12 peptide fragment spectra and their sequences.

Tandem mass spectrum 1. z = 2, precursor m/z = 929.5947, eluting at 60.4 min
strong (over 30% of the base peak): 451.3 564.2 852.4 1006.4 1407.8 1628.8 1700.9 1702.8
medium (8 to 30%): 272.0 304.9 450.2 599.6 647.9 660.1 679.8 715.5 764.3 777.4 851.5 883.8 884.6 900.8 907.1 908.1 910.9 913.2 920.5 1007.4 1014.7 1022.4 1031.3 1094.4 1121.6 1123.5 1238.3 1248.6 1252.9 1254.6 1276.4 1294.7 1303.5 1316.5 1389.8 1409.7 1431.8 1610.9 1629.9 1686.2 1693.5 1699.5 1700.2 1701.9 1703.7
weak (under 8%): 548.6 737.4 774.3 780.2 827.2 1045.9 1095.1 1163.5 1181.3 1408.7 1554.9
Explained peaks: 451.3 -> y1, 564.2 -> y2, 647.9 -> b6^2+, 737.4 -> b1, 764.3 -> y4, 852.4 -> b2, 920.5 -> precursor-H2O^2+, 1006.4 -> y6, 1007.4 -> y6 M+1, 1121.6 -> y7, 1163.5 -> b5-H2O, 1294.7 -> b6, 1407.8 -> b7, 1408.7 -> b7 M+1
Best match: (tmtpro)-K(tmtpro)DLESIIK(tmtpro)
ID confidence: 0.95
Mods: a TMTpro tag on the N-terminus, a TMTpro tag on K1 and a TMTpro tag on K8
Chemical formula: C66[13C]21H151N13[15N]6O23
Monoisotopic mass: 1857.1757 Da
Precursor mass error: -0.5 ppm
Bond coverage: 5 of 7
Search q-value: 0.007
Precursor neutral mass: 1857.175 Da

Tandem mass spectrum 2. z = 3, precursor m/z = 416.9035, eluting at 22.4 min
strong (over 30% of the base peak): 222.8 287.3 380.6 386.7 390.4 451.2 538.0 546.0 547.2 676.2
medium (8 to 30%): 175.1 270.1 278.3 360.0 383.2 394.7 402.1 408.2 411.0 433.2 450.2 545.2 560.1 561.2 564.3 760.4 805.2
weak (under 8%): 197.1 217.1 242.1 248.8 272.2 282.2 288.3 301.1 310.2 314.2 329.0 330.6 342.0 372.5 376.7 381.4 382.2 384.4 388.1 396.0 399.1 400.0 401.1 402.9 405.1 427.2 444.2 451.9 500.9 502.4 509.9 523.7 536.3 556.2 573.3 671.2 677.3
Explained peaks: 175.1 -> y1, 222.8 -> y3^2+, 287.3 -> y4^2+, 405.1 -> a1, 411.0 -> precursor-H2O^3+, 433.2 -> b1, 444.2 -> y3, 538.0 -> b6^2+, 561.2 -> b2, 573.3 -> y4, 676.2 -> b3, 677.3 -> b3 M+1, 805.2 -> b4
Best match: (tmtpro)-QQDEIRR
ID confidence: 0.90
Mods: a TMTpro tag on the N-terminus
Chemical formula: C45[13C]7H90N16[15N]2O17
Monoisotopic mass: 1247.6907 Da
Precursor mass error: -1.6 ppm
Bond coverage: 5 of 6
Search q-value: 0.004
Precursor neutral mass: 1247.689 Da

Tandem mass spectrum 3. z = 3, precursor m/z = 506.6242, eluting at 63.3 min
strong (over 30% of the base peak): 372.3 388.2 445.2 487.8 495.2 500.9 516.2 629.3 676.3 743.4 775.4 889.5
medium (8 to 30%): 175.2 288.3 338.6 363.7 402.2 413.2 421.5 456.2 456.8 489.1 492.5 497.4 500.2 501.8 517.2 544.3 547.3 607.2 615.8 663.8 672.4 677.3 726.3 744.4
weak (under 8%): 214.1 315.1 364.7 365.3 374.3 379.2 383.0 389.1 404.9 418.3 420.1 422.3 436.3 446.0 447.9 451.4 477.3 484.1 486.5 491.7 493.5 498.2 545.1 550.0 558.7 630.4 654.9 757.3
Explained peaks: 175.2 -> y1, 288.3 -> y2, 315.1 -> y5^2+, 338.6 -> b3^2+, 372.3 -> y6^2+, 388.2 -> b4^2+, 402.2 -> y3, 418.3 -> b1, 436.3 -> b5-H2O^2+, 445.2 -> b5^2+, 500.9 -> precursor-H2O^3+, 516.2 -> y4, 517.2 -> y4 M+1, 547.3 -> b2, 615.8 -> b8^2+, 629.3 -> y5, 630.4 -> y5 M+1, 672.4 -> b9^2+, 676.3 -> b3, 677.3 -> b3 M+1, 743.4 -> y6, 744.4 -> y6 M+1, 775.4 -> b4, 889.5 -> b5
Best match: (tmtpro)-LEEVNLNNIR
ID confidence: 0.99
Mods: a TMTpro tag on the N-terminus
Chemical formula: C59[13C]7H113N17[15N]2O21
Monoisotopic mass: 1516.8534 Da
Precursor mass error: -1.7 ppm
Bond coverage: 9 of 9
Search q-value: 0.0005
Precursor neutral mass: 1516.851 Da

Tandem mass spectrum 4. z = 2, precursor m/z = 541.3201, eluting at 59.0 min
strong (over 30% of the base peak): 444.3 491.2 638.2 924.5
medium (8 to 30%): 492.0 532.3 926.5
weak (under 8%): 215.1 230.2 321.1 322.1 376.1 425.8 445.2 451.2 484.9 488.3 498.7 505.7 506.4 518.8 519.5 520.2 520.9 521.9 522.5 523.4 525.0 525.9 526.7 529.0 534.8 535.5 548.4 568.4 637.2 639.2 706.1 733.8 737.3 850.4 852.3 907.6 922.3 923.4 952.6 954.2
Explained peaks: 376.1 -> b1, 444.3 -> y4, 445.2 -> y4 M+1, 523.4 -> b2, 532.3 -> precursor-H2O^2+, 638.2 -> b3, 639.2 -> b3 M+1, 737.3 -> b4, 850.4 -> b5, 907.6 -> b6
Best match: (tmtpro)-AFDVLGR
ID confidence: 0.98
Mods: a TMTpro tag on the N-terminus
Chemical formula: C43[13C]7H81N11[15N]2O13
Monoisotopic mass: 1080.6252 Da
Precursor mass error: +0.4 ppm
Bond coverage: 6 of 6
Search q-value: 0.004
Precursor neutral mass: 1080.626 Da

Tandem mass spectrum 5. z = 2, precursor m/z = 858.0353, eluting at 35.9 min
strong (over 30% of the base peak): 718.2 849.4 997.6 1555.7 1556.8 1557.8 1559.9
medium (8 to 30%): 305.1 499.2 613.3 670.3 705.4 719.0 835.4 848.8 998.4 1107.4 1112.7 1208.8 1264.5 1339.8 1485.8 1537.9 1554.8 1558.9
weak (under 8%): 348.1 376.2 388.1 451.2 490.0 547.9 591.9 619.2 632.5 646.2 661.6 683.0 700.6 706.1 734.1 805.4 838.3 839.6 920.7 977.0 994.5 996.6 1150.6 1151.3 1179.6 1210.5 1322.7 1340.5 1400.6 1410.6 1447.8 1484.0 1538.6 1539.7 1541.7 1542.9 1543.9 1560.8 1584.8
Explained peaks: 348.1 -> a1, 376.2 -> b1, 451.2 -> y1, 613.3 -> y5^2+, 670.3 -> y6^2+, 718.2 -> b4, 849.4 -> precursor-H2O^2+, 997.6 -> y3, 998.4 -> y3 M+1, 1112.7 -> y4, 1150.6 -> b5, 1264.5 -> b6, 1322.7 -> y6-NH3, 1339.8 -> y6
Best match: (tmtpro)-ANLDK(tmtpro)NK(tmtpro)
ID confidence: 0.98
Mods: a TMTpro tag on the N-terminus, a TMTpro tag on K5 and a TMTpro tag on K7
Chemical formula: C57[13C]21H134N14[15N]6O21
Monoisotopic mass: 1714.0559 Da
Precursor mass error: +0.1 ppm
Bond coverage: 6 of 6
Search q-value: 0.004
Precursor neutral mass: 1714.056 Da

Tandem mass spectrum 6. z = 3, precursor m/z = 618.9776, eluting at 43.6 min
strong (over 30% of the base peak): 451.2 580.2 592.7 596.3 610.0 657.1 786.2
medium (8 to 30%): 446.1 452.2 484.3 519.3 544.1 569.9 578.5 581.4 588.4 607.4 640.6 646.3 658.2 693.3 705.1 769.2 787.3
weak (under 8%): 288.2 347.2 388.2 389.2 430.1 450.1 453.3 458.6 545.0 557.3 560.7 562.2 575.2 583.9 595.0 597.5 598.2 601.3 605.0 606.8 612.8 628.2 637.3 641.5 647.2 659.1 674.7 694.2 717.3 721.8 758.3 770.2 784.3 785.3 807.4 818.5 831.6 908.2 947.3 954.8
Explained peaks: 288.2 -> y2, 446.1 -> y4, 519.3 -> b6^2+, 557.3 -> y5-H2O, 569.9 -> b7^2+, 575.2 -> y5, 596.3 -> b8-H2O^2+, 640.6 -> b9^2+, 646.3 -> y6 or y12^2+, 693.3 -> b3, 694.2 -> b3 M+1, 705.1 -> b10^2+, 717.3 -> y7, 818.5 -> y8, 947.3 -> y9
Best match: (tmtpro)-MQESQETAAEGTLR
ID confidence: 0.90
Mods: a TMTpro tag on the N-terminus
Chemical formula: C69[13C]7H128N20[15N]2O29S
Monoisotopic mass: 1853.9114 Da
Precursor mass error: -0.2 ppm
Bond coverage: 7 of 13
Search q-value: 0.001
Precursor neutral mass: 1853.911 Da

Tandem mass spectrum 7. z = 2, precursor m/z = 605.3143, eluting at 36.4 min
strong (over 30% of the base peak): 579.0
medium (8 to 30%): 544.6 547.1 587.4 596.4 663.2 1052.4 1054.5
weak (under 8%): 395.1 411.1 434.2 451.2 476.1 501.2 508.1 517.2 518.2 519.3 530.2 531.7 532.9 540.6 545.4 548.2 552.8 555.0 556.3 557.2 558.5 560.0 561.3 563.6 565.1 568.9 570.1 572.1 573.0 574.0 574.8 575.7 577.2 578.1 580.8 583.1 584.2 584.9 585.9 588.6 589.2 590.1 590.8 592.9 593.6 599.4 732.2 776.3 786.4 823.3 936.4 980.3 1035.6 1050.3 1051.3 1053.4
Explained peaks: 434.2 -> b1, 547.1 -> y4, 596.4 -> precursor-H2O^2+, 663.2 -> b3, 776.3 -> y6, 823.3 -> b4, 936.4 -> b5, 1035.6 -> b6
Best match: (tmtpro)-ENDC(cam)IVR
ID confidence: 0.95
Mods: a TMTpro tag on the N-terminus and carbamidomethylation on C4
Chemical formula: C43[13C]7H85N13[15N]2O17S
Monoisotopic mass: 1208.6144 Da
Precursor mass error: -0.3 ppm
Bond coverage: 5 of 6
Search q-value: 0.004
Precursor neutral mass: 1208.614 Da

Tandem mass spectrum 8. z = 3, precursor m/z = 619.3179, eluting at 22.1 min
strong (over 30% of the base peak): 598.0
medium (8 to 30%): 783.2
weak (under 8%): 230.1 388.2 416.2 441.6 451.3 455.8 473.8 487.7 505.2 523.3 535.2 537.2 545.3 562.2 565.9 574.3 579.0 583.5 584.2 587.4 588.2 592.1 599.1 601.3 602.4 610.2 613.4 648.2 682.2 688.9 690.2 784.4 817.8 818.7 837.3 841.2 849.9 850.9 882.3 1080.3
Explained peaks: 416.2 -> y3, 487.7 -> b5^2+, 537.2 -> b6^2+, 562.2 -> b2, 613.4 -> precursor-H2O^3+, 783.2 -> y6, 784.4 -> y6 M+1, 882.3 -> y7
Best match: (tmtpro)-QEQM(ox)HVTHEQIR
ID confidence: 0.99
Mods: a TMTpro tag on the N-terminus and oxidation on M4
Chemical formula: C71[13C]7H127N23[15N]2O25S
Monoisotopic mass: 1854.9331 Da
Precursor mass error: -0.7 ppm
Bond coverage: 4 of 11
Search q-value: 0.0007
Precursor neutral mass: 1854.932 Da

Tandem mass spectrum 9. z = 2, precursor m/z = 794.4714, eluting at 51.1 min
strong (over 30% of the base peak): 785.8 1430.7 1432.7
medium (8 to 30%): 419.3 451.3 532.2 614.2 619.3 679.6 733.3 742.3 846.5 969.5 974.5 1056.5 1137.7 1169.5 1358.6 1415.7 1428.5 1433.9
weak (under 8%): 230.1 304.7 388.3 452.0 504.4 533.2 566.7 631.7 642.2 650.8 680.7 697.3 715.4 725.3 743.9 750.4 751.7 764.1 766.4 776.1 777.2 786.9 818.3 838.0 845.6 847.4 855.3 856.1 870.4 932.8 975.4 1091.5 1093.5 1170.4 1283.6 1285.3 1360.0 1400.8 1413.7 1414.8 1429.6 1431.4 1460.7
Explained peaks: 419.3 -> b1, 451.3 -> y1, 504.4 -> a2, 532.2 -> b2, 533.2 -> b2 M+1, 614.2 -> y2, 619.3 -> b3, 715.4 -> b4-H2O, 725.3 -> y3-NH3, 733.3 -> b4, 742.3 -> y3, 785.8 -> precursor-H2O^2+, 846.5 -> b5, 847.4 -> b5 M+1, 855.3 -> y4, 969.5 -> y5, 974.5 -> b6, 975.4 -> b6 M+1, 1056.5 -> y6, 1137.7 -> b7, 1169.5 -> y7, 1170.4 -> y7 M+1
Best match: (tmtpro)-NISNLQYK(tmtpro)
ID confidence: 0.99
Mods: a TMTpro tag on the N-terminus and a TMTpro tag on K8
Chemical formula: C59[13C]14H120N14[15N]4O20
Monoisotopic mass: 1586.9277 Da
Precursor mass error: +0.3 ppm
Bond coverage: 7 of 7
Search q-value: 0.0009
Precursor neutral mass: 1586.928 Da

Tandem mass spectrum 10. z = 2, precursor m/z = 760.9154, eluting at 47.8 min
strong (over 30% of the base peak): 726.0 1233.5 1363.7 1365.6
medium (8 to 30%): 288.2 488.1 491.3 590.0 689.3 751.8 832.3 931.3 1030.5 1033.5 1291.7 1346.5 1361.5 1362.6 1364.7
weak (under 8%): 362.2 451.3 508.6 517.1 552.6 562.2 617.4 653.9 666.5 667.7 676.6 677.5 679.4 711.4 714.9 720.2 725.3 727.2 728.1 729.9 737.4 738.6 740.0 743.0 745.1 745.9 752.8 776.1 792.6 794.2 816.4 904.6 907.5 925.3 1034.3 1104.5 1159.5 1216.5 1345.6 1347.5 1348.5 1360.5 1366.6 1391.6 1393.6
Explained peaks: 288.2 -> y2, 362.2 -> b1, 488.1 -> y4, 491.3 -> b2, 562.2 -> a3, 590.0 -> b3, 617.4 -> y5, 689.3 -> b4, 727.2 -> y6-H2O, 751.8 -> precursor-H2O^2+, 832.3 -> y7, 904.6 -> b6, 931.3 -> y8, 1030.5 -> y9, 1033.5 -> b7, 1034.3 -> b7 M+1, 1104.5 -> b8, 1159.5 -> y10, 1216.5 -> b9-NH3, 1233.5 -> b9, 1346.5 -> b10, 1347.5 -> b10 M+1
Best match: (tmtpro)-GEVVSQEAELR
ID confidence: 0.99
Mods: a TMTpro tag on the N-terminus
Chemical formula: C58[13C]7H110N16[15N]2O23
Monoisotopic mass: 1519.8167 Da
Precursor mass error: -0.3 ppm
Bond coverage: 9 of 10
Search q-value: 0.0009
Precursor neutral mass: 1519.816 Da

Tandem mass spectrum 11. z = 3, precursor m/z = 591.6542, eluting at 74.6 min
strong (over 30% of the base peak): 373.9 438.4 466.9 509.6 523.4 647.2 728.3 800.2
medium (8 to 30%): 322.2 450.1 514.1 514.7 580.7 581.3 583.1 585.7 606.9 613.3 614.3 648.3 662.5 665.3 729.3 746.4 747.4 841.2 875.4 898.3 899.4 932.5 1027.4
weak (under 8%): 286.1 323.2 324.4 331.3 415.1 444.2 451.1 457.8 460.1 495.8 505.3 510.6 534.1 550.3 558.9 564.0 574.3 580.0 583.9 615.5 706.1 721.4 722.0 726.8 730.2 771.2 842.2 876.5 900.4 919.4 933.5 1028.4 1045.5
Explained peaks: 322.2 -> y2, 373.9 -> b5^2+, 438.4 -> b6^2+, 450.1 -> y3, 451.1 -> y3 M+1, 466.9 -> b7^2+, 514.1 -> y8^2+ or b8-H2O^2+, 523.4 -> b8^2+, 580.7 -> b9^2+, 585.7 -> precursor-H2O^3+, 613.3 -> y4, 614.3 -> y4 M+1, 647.2 -> b4, 648.3 -> b4 M+1, 662.5 -> b10^2+, 728.3 -> y5, 729.3 -> y5 M+1, 746.4 -> b5, 747.4 -> b5 M+1, 800.2 -> b12^2+, 841.2 -> y6, 875.4 -> b6, 876.5 -> b6 M+1, 898.3 -> y7, 899.4 -> y7 M+1, 932.5 -> b7, 933.5 -> b7 M+1, 1027.4 -> y8, 1045.5 -> b8
Best match: (tmtpro)-ATGLVEGLDYQFR
ID confidence: 0.99
Mods: a TMTpro tag on the N-terminus
Chemical formula: C74[13C]7H126N18[15N]2O24
Monoisotopic mass: 1771.9429 Da
Precursor mass error: -1.2 ppm
Bond coverage: 9 of 12
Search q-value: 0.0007
Precursor neutral mass: 1771.941 Da

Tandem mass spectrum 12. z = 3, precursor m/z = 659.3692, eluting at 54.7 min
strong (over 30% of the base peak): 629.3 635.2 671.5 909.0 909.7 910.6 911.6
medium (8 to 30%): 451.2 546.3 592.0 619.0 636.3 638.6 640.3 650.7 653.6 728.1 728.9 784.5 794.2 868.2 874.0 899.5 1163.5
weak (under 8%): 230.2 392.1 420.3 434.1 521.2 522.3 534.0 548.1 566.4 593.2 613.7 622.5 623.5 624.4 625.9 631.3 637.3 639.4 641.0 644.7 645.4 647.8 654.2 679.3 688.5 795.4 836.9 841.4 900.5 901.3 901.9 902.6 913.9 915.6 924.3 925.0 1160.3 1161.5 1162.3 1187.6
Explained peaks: 521.2 -> b2, 522.3 -> y4, 592.0 -> y7^2+, 613.7 -> b6^2+, 635.2 -> y5, 636.3 -> y5 M+1, 640.3 -> y8-H2O^2+, 653.6 -> precursor-H2O^3+, 671.5 -> b7^2+, 679.3 -> b4, 728.1 -> b8^2+, 784.5 -> b9^2+, 794.2 -> b5, 795.4 -> b5 M+1
Best match: (tmtpro)-SEASDK(tmtpro)DILFSR
ID confidence: 0.99
Mods: a TMTpro tag on the N-terminus and a TMTpro tag on K6
Chemical formula: C74[13C]14H144N18[15N]4O28
Monoisotopic mass: 1975.0872 Da
Precursor mass error: -0.7 ppm
Bond coverage: 7 of 11
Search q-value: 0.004
Precursor neutral mass: 1975.086 Da

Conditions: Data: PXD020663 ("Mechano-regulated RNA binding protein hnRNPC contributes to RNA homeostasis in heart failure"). The sample comes from Homo sapiens. Protein cleavage by trypsin. The spectra come from Orbitrap Fusion Lumos, and fragmentation was by CID. MS2 resolution: low (0.5 m/z tolerance).